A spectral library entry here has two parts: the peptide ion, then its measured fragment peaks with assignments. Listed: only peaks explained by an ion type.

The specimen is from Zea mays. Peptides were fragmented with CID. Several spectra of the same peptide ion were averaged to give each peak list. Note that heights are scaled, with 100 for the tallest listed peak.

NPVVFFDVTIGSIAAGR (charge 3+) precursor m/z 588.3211
    "374.210","28" (y4)
    "410.229","14" (b4)
    "487.288","8" (y5)
    "557.298","20" (b5)
    "574.320","33" (y6)
    "590.322","5" (int PVVFF)
    "613.339","8" (y7-18)
    "631.343","100" (y7)
    "744.425","31" (y8)
    "819.391","39" (b7)
    "845.465","11" (y9)
    "918.471","11" (b8)
    "1001.493","9" (b9-18)
    "1002.510","9" (b9-18 isotope)
Estimated confidence: very high